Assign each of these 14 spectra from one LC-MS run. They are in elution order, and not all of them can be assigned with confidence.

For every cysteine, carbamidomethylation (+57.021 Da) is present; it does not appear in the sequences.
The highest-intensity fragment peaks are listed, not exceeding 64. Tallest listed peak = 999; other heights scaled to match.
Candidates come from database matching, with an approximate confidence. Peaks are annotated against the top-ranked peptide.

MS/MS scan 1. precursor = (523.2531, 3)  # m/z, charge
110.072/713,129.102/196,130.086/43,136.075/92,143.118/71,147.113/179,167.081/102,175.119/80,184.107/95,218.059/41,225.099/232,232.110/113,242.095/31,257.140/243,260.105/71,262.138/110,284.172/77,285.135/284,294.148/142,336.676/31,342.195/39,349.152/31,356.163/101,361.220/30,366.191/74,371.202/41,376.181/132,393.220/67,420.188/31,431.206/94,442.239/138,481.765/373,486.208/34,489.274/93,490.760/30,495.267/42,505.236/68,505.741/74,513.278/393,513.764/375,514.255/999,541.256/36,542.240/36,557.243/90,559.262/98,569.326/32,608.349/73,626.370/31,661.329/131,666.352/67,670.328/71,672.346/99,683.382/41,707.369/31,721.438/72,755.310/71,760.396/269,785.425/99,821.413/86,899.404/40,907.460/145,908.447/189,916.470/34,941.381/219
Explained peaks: imm(H) 110.072 | y1-H2O+ 129.102 | y1-NH3+ 130.086 | y1+ 147.113 | b2+ 218.059 | y5++ 257.140 | y2+ 284.172 | y7++ 342.195 | y3+ 371.202 | y4+ 442.239 | y5-H2O+ 495.267 | y5+ 513.278 | y6-H2O+ 608.349 | y7-NH3+ 666.352 | y7+ 683.382 | b7+ 755.310 | b9+ 941.381
Rank 1: GCVHTAEEGLAASHK with an M+1 precursor
Est. probability: 99%
Runners-up: none in contention
Modified residues: only the fixed ones | Molecular formula: C64H103N21O23S | Intensity explained: 32% | Bonds covered: 9 of 14 | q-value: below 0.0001 | Protein's organism: Psylliodes chrysocephalus

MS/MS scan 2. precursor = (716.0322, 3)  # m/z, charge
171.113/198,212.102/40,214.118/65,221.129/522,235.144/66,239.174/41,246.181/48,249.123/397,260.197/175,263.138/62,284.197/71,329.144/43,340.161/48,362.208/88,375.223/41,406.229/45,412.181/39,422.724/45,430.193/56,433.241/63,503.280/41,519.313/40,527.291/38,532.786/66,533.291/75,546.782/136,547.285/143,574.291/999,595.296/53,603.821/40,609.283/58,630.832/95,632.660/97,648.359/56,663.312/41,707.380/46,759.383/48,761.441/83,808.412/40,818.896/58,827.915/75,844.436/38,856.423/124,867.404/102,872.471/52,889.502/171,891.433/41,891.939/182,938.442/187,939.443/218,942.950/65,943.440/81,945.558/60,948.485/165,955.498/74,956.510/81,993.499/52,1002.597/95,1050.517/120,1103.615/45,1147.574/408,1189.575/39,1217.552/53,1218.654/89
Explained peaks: a2+ 221.129 | b2+ 249.123 | y2+ 260.197 | b3+ 362.208 | y3+ 375.223 | b4+ 433.241 | y5+ 503.280 | b11++ 546.782 | b11++ 13C 547.285 | y6+ 663.312 | y16-NH3++ 818.896 | y8+ 867.404 | y18++ 891.433 | y18++ 13C 891.939 | y9+ 938.442 | y9+ 13C 939.443 | b10+ 955.498
Rank 1: TFIAGHSLGAHIAGFCGADLK with an M+3 precursor
Est. probability: 99%
Runners-up: none in contention
Modified residues: only the fixed ones | Molecular formula: C96H147N27O27S | Intensity explained: 36% | Bonds covered: 11 of 20 | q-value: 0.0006 | Protein's organism: Psylliodes chrysocephalus

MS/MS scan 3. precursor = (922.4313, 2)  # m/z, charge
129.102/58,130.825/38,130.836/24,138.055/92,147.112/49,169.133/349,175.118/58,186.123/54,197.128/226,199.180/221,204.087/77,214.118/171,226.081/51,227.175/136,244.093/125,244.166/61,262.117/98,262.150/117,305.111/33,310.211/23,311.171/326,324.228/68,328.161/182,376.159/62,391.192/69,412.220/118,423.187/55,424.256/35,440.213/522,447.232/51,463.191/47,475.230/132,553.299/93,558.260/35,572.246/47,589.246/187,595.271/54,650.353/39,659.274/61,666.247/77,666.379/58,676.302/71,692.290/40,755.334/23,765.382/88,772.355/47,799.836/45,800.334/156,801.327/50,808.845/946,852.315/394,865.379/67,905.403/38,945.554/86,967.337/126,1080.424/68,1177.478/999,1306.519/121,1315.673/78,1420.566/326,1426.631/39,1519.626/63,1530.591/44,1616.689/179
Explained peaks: internal PV-CO 169.133 | y1+ 175.118 | internal VN-CO 186.123 | internal PV 197.128 | a2+ 199.180 | internal VN 214.118 | internal NE-H2O 226.081 | b2+ 227.175 | internal NE 244.093 | y2+ 262.150 | internal LPV 310.211 | internal PVN 311.171 | b3+ 324.228 | y3+ 391.192 | internal LPVN 424.256 | internal PVNE 440.213 | y10++ 589.246 | internal PVNEPL 650.353 | y5+ 666.247 | b6+ 666.379 | y14-H2O++ 799.836 | y14-NH3++ 800.334 | y14++ 808.845 | y7+ 852.315 | y15++ 865.379 | y8+ 967.337 | y9+ 1080.424 | y10+ 1177.478 | y11+ 1306.519 | y12+ 1420.566 | y13+ 1519.626 | y14+ 1616.689
Rank 1: ILPVNEPLDGECDESR with an M+1 precursor
Est. probability: 99%
Runners-up: none in contention
Modified residues: only the fixed ones | Molecular formula: C76H123N21O30S | Intensity explained: 76% | Bonds covered: 13 of 15 | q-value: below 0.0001 | Protein's organism: Psylliodes chrysocephalus

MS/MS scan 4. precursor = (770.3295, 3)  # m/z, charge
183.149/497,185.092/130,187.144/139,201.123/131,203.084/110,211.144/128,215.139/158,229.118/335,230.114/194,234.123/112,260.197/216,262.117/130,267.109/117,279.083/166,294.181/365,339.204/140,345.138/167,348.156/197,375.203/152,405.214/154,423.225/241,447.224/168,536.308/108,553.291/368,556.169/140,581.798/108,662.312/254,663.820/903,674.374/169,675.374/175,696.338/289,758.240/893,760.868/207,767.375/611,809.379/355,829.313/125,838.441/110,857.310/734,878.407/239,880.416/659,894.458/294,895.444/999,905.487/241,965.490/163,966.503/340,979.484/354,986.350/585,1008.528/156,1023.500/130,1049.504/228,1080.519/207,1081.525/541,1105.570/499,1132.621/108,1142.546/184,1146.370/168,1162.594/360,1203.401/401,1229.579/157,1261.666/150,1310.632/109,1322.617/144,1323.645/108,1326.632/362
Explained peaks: internal PI-CO 183.149 | internal VE-CO 201.123 | internal PI 211.144 | internal VE 229.118 | b2+ 267.109 | y2+ 294.181 | internal PIQ 339.204 | y3-H2O+ 405.214 | y3+ 423.225 | y4+ 536.308 | y9++ 553.291 | y10++ 581.798 | y5+ 696.338 | b6+ 758.240 | y6+ 767.375 | a7+ 829.313 | b7+ 857.310 | y7-NH3+ 878.407 | y7+ 895.444 | b8+ 986.350 | y8+ 1008.528 | y9+ 1105.570 | b9+ 1146.370 | y10+ 1162.594 | b10+ 1203.401 | y11+ 1322.617
Rank 1: HECESDVECGPIQACIEFK with an M+1 precursor
Est. probability: 99%
Runners-up: none in contention
Modified residues: only the fixed ones | Molecular formula: C95H146N26O35S3 | Intensity explained: 51% | Bonds covered: 13 of 18 | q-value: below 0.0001 | Protein's organism: Psylliodes chrysocephalus

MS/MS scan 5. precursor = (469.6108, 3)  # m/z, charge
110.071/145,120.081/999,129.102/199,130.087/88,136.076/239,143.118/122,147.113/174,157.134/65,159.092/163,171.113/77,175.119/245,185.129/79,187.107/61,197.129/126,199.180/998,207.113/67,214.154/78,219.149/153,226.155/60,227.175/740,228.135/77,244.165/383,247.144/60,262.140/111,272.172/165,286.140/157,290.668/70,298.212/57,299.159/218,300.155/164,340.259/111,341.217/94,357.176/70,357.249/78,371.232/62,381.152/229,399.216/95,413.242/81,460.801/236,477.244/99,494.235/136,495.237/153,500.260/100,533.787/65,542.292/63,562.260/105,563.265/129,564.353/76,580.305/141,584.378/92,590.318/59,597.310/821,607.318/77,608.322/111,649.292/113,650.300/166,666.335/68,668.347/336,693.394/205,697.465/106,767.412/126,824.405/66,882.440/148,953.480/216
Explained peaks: imm(H) 110.071 | internal VA-CO 143.118 | internal LA-CO 157.134 | internal VA 171.113 | y1+ 175.119 | internal LA 185.129 | a2+ 199.180 | b2+ 227.175 | internal ADV 286.140 | internal ILA 298.212 | y5++ 299.159 | internal LAD 300.155 | b3+ 340.259 | internal ADVA 357.176 | internal ILAD 413.242 | y9++ 477.244 | y4+ 500.260 | y10++ 533.787 | y5+ 597.310 | y6+ 668.347 | y7+ 767.412 | y8+ 882.440 | y9+ 953.480
Rank 1: LLILADVAPTSHR with an M+1 precursor
Est. probability: 99%
Runners-up: none in contention
Modified residues: none | Molecular formula: C63H108N18O18 | Intensity explained: 47% | Bonds covered: 9 of 12 | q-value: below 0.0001 | Protein's organism: Psylliodes chrysocephalus

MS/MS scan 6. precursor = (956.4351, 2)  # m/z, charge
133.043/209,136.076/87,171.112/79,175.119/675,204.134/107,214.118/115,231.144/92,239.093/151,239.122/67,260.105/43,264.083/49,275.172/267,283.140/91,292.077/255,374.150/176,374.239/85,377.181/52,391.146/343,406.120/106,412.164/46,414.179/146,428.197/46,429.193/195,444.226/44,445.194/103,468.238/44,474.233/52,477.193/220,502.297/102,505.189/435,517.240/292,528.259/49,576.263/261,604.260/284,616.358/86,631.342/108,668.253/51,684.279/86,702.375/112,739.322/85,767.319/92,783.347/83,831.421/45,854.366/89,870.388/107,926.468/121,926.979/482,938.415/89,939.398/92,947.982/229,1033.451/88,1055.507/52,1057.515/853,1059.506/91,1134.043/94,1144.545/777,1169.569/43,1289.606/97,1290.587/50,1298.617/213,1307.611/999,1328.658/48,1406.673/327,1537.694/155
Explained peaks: imm(C(cam)) 133.043 | imm(Y) 136.076 | internal VA 171.112 | y2+ 204.134 | b3+ 214.118 | internal VC 260.105 | internal CM-CO 264.083 | y3+ 275.172 | internal CM 292.077 | b4+ 374.150 | y4+ 374.239 | internal VCM 391.146 | a5+ 477.193 | y5+ 502.297 | b5+ 505.189 | a6+ 576.263 | b6+ 604.260 | y6+ 631.342 | internal PEEAEQ 684.279 | y7+ 702.375 | a7+ 739.322 | b7+ 767.319 | y8+ 831.421 | y10+ 1057.515 | y11+ 1144.545 | y12-H2O+ 1289.606 | y12-NH3+ 1290.587 | y12+ 1307.611 | y13+ 1406.673
Rank 1: GGVCMVYSPEEAEQVAGK with an M+1 precursor
Est. probability: 99%
Runners-up: none in contention
Modified residues: only the fixed ones | Molecular formula: C80H127N21O29S2 | Intensity explained: 60% | Bonds covered: 13 of 17 | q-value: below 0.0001 | Protein's organism: Psylliodes chrysocephalus

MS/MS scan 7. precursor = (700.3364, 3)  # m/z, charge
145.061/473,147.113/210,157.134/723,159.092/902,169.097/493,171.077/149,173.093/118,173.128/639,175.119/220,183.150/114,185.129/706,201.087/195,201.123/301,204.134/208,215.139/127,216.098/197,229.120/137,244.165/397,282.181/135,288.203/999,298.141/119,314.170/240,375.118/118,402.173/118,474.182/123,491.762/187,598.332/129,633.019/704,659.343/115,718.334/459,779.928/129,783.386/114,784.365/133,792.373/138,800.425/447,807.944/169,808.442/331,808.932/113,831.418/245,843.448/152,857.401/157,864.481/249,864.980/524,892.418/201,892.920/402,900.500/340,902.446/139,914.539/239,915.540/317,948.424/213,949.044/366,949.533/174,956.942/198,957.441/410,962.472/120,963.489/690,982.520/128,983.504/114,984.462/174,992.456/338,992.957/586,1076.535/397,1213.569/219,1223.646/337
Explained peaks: a2+ 157.134 | y1+ 175.119 | b2+ 185.129 | y2+ 288.203 | b3+ 314.170 | y6+ 718.334 | y13-H2O++ 783.386 | y13++ 792.373 | y7+ 831.418 | y15++ 892.418 | y15++ 13C 892.920 | y16-NH3++ 948.424 | y16++ 956.942 | y16++ 13C 957.441 | y8+ 962.472 | y17++ 992.456 | y17++ 13C 992.957 | y10+ 1213.569
Rank 1: IAEAEQELHNMLGEEDLR with an M+2 precursor
Est. probability: 99%
Runners-up: none in contention
Modified residues: none | Molecular formula: C87H141N25O33S | Intensity explained: 35% | Bonds covered: 10 of 17 | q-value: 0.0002 | Protein's organism: Psylliodes chrysocephalus

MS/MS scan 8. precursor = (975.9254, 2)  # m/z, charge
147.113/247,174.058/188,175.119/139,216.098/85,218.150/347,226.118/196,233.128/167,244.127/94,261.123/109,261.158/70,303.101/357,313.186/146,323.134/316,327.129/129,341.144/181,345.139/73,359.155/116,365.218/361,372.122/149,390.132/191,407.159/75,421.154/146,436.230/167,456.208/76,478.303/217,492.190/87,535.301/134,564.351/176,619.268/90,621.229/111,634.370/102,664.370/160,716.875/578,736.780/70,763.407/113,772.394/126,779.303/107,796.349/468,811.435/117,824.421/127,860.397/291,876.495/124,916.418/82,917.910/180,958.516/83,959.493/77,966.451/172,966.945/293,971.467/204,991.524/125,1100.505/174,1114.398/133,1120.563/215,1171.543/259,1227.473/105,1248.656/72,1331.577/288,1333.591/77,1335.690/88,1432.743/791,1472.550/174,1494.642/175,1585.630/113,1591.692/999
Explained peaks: y1+ 147.113 | y2+ 218.150 | internal PY-CO 233.128 | internal DK 244.127 | internal PY 261.123 | internal LF 261.158 | b3-H2O+ 341.144 | b3+ 359.155 | y3+ 365.218 | internal PYC 421.154 | b4+ 456.208 | y4+ 478.303 | internal PYCA 492.190 | b5+ 619.268 | internal PYCAE 621.229 | y6+ 664.370 | b12++ 736.780 | b6+ 779.303 | y13++ 796.349 | y7+ 811.435 | y14++ 860.397 | y15++ 917.910 | y8+ 971.467 | y9+ 1100.505 | y10+ 1171.543 | y11+ 1331.577 | b12+ 1472.550 | y12+ 1494.642 | b13+ 1585.630 | y13+ 1591.692
Rank 1: DDKPYCAECFGELFAK with an M+1 precursor
Est. probability: 99%
Runners-up: none in contention
Modified residues: only the fixed ones | Molecular formula: C86H124N20O28S2 | Intensity explained: 51% | Bonds covered: 14 of 15 | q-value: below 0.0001 | Protein's organism: Psylliodes chrysocephalus

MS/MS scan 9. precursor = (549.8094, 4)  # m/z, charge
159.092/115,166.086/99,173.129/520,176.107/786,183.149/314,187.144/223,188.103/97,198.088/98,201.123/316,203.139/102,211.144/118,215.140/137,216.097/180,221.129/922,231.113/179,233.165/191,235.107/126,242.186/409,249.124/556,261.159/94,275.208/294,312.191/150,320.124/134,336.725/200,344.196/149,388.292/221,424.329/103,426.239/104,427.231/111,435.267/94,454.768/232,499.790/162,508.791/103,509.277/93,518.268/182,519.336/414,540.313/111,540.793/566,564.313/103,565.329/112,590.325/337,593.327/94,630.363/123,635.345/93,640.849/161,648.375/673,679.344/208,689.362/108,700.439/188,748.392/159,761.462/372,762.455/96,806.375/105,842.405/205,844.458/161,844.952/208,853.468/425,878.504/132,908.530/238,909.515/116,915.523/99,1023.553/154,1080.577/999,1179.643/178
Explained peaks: internal TV-CO 173.129 | internal PI-CO 183.149 | internal TL-CO 187.144 | internal TN-CO 188.103 | internal TN-H2O 198.088 | internal TV 201.123 | internal PI 211.144 | internal TL 215.140 | internal TN 216.097 | a2+ 221.129 | b2-H2O+ 231.113 | internal FL-CO 233.165 | internal LK 242.186 | b2+ 249.124 | internal FL 261.159 | y2+ 275.208 | internal PIT 312.191 | internal GDF 320.124 | b3-H2O+ 344.196 | y3+ 388.292 | y7++ 454.768 | b9-H2O++ 499.790 | b9++ 508.791 | y4+ 519.336 | y9++ 540.793 | y10++ 590.325 | y5-H2O+ 630.363 | b12-H2O++ 635.345 | y11++ 640.849 | y5+ 648.375 | y12-NH3++ 689.362 | b6+ 700.439 | y13++ 748.392 | y6+ 761.462 | y15-H2O++ 844.458 | y15-NH3++ 844.952 | y15++ 853.468 | y7+ 908.530 | b8+ 915.523 | y8+ 1023.553 | y9+ 1080.577 | y10+ 1179.643
Rank 1: FTLKPITNTVGDFLEMLKK with an M+1 precursor
Est. probability: 99%
Runners-up: none in contention
Modified residues: none | Molecular formula: C102H167N23O28S | Intensity explained: 77% | Bonds covered: 13 of 18 | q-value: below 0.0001 | Protein's organism: Psylliodes chrysocephalus

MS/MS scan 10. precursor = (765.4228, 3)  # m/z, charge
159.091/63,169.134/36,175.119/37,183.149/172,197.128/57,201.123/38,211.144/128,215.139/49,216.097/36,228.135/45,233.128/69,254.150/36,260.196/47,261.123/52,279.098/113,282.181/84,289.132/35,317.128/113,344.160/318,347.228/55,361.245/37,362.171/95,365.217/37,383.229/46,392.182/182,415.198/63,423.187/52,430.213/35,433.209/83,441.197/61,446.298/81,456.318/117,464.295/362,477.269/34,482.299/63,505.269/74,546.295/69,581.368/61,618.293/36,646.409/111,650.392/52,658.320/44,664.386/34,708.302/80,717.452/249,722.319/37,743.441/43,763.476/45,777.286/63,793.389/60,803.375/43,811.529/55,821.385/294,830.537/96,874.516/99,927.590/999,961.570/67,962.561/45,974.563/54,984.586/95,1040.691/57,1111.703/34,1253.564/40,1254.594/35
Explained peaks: internal VP-CO 169.134 | internal LP-CO 183.149 | internal VP 197.128 | internal TV 201.123 | internal LP 211.144 | y4-NH3++ 215.139 | internal PY-CO 233.128 | internal GVP 254.150 | y2+ 260.196 | internal PY 261.123 | b2+ 279.098 | internal ALP 282.181 | internal CGV 317.128 | internal PYT-H2O 344.160 | y3+ 347.228 | internal PYT 362.171 | internal TALP 383.229 | b3+ 392.182 | internal ICGV 430.213 | internal PYTA 433.209 | y4+ 446.298 | y9++ 464.295 | a4+ 477.269 | internal PIATV 482.299 | b4+ 505.269 | internal PYTAL 546.295 | internal PIATVV 581.368 | y6+ 646.409 | y7+ 717.452 | b6+ 722.319 | a7+ 793.389 | b7-H2O+ 803.375 | b7+ 821.385 | y8+ 830.537 | y9+ 927.590 | y11+ 1111.703
Rank 1: YDLICGVPYTALPIATVVSIK with an M+1 precursor
Est. probability: 99%
Runners-up: none in contention
Modified residues: only the fixed ones | Molecular formula: C107H173N23O30S | Intensity explained: 75% | Bonds covered: 13 of 20 | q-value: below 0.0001 | Protein's organism: Psylliodes chrysocephalus

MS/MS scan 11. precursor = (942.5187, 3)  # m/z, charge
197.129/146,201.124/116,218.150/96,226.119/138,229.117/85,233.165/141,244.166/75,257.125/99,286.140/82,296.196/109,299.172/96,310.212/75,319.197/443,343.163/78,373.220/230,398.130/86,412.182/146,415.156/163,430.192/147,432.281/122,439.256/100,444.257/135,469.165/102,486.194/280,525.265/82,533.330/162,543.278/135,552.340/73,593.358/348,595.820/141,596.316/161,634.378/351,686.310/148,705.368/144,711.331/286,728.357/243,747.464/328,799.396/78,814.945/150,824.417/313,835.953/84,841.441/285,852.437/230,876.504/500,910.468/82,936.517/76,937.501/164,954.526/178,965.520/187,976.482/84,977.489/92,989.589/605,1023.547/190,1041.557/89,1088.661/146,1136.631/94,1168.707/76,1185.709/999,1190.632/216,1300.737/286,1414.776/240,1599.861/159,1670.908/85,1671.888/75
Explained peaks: internal PV 197.129 | a2+ 201.124 | y2+ 218.150 | b2+ 229.117 | internal AGQ 257.125 | internal LGQ 299.172 | internal PVL 310.212 | y3+ 319.197 | b3+ 343.163 | b4-H2O+ 412.182 | internal GQND 415.156 | b4+ 430.192 | y4+ 432.281 | internal PVLE 439.256 | b5-H2O+ 525.265 | y5+ 533.330 | b5+ 543.278 | internal PVLEI 552.340 | y11++ 593.358 | y6+ 634.378 | b7-NH3+ 711.331 | b7+ 728.357 | y7+ 747.464 | b8-NH3+ 824.417 | y16++ 835.953 | b8+ 841.441 | y8+ 876.504 | b9-NH3+ 937.501 | b9+ 954.526 | y9+ 989.589 | b10-H2O+ 1023.547 | b10+ 1041.557 | y10+ 1088.661 | b11-H2O+ 1136.631 | y11+ 1185.709 | y12+ 1300.737 | y13+ 1414.776 | y15+ 1599.861 | y16+ 1670.908
Rank 1: IDNSLGQIISIAGQNDPVLEITTITAK with an M+1 precursor
Est. probability: 99%
Runners-up: none in contention
Modified residues: none | Molecular formula: C123H210N32O43 | Intensity explained: 72% | Bonds covered: 22 of 26 | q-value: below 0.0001 | Protein's organism: Psylliodes chrysocephalus

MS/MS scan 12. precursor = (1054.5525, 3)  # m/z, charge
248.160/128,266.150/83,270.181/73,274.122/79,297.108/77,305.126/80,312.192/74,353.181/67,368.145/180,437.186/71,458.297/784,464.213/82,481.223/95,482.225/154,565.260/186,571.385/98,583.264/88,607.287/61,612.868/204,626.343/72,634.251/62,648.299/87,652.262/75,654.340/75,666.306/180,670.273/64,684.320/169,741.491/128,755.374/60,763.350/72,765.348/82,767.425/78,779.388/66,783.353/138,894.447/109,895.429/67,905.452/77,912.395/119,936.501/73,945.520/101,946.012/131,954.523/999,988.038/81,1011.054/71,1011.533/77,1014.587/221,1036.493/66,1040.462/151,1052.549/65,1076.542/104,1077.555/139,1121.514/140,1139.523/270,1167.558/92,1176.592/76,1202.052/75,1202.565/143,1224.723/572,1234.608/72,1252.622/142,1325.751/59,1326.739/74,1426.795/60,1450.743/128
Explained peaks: y2+ 248.160 | internal PPA 266.150 | internal TPL 312.192 | internal PPAS 353.181 | y4+ 458.297 | internal PPASE 482.225 | y5+ 571.385 | y12++ 612.868 | b5-H2O+ 652.262 | b5+ 670.273 | y7+ 741.491 | b6-H2O+ 765.348 | b6+ 783.353 | b7+ 912.395 | y19-H2O++ 945.520 | y19-NH3++ 946.012 | y19++ 954.523 | y20++ 1011.054 | y10+ 1014.587 | b8+ 1040.462 | b9-H2O+ 1121.514 | b9+ 1139.523 | y12+ 1224.723 | b10-H2O+ 1234.608 | b10+ 1252.622 | y13+ 1325.751 | y14+ 1426.795
Rank 1: EYFTELEQVLPPASETTPLGTDGLLPLTK with an M+2 precursor
Est. probability: 99%
Runners-up: none in contention
Modified residues: none | Molecular formula: C144H227N31O48 | Intensity explained: 60% | Bonds covered: 14 of 28 | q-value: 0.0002 | Protein's organism: Psylliodes chrysocephalus

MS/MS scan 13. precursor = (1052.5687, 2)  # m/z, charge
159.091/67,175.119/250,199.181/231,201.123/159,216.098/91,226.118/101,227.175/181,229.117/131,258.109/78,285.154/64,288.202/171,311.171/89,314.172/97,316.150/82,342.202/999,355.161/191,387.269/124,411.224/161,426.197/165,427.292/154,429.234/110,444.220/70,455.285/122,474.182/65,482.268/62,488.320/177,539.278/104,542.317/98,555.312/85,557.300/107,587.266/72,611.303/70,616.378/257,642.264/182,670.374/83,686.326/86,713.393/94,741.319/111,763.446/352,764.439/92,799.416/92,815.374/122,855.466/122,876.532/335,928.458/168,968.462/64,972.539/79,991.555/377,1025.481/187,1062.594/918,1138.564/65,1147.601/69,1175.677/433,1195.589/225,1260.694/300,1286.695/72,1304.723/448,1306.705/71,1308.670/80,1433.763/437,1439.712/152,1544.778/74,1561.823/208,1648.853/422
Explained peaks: y1+ 175.119 | a2+ 199.181 | internal LS 201.123 | internal SQ 216.098 | b2+ 227.175 | internal LD 229.117 | internal QE 258.109 | y2+ 288.202 | internal EIA 314.172 | internal DLS 316.150 | b3+ 342.202 | y3+ 387.269 | a4+ 427.292 | internal LDLS 429.234 | b4+ 455.285 | internal SQEE 474.182 | y4+ 488.320 | b5+ 542.317 | y5+ 616.378 | b6+ 670.374 | y6+ 763.446 | b7+ 799.416 | y7+ 876.532 | b8+ 928.458 | y8+ 991.555 | y9+ 1062.594 | y10+ 1175.677 | y11+ 1304.723 | y12+ 1433.763 | y13+ 1561.823 | y14+ 1648.853
Rank 1: LLDLSQEEIADLFQTVIR with an M+1 precursor
Est. probability: 99%
Runners-up: none in contention
Modified residues: none | Molecular formula: C94H155N23O31 | Intensity explained: 68% | Bonds covered: 16 of 17 | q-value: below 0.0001 | Protein's organism: Psylliodes chrysocephalus

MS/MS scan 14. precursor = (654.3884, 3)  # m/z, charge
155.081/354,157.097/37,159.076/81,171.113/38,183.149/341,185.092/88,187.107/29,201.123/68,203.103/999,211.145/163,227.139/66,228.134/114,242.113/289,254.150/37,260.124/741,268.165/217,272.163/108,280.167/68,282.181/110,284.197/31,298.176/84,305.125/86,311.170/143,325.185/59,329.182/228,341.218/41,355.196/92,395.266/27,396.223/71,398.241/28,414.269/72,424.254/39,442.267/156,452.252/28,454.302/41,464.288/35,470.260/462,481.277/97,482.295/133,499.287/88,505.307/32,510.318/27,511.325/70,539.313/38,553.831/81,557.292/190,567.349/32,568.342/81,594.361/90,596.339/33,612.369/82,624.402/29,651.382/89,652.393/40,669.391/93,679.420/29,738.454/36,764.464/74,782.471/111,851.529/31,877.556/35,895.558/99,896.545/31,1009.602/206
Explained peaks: -
Rank 1: no reliable match

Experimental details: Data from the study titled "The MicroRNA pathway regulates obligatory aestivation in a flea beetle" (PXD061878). Species sampled: Psylliodes chrysocephalus. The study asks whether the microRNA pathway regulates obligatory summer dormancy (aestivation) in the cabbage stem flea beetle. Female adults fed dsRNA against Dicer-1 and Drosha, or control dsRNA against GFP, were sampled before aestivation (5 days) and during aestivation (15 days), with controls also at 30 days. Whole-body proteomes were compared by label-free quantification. Sample details: material: whole body, adult females (pool of 4). Protease used: trypsin. Instrument used: Q Exactive. Fragmentation used: HCD.